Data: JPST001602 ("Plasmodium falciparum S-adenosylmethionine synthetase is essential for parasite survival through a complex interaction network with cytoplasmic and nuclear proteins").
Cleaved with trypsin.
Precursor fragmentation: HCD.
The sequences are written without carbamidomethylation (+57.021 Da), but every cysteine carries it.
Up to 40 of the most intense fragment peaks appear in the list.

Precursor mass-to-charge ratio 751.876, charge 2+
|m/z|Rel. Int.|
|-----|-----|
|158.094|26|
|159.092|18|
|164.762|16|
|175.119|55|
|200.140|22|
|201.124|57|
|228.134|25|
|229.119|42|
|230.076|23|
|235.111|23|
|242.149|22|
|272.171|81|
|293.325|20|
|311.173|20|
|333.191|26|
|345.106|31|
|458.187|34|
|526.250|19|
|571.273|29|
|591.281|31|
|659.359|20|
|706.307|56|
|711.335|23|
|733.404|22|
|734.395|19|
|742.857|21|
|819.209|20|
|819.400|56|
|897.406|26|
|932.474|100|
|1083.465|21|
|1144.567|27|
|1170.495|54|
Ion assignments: {"333.191": "y2+ +WK", "591.281": "y4+ +EE", "706.307": "y5+ +D", "819.400": "y6+ +L", "932.474": "y7+ +I", "229.119": "b2+ +ID", "458.187": "b4+ +DN", "571.273": "b5+ +I", "201.124": "a2+", "742.857": "precursor-H2O++", "200.140": "int. NI-CO", "228.134": "int. NI", "230.076": "int. DN", "345.106": "int. DDN", "159.092": "imm. W"}
Sequence: IDDNIILDEEWK (99%)
Mods: none
Calculated mass: 1501.7300 Da
Intensity explained: 53%
Neutral mass: 1501.737 Da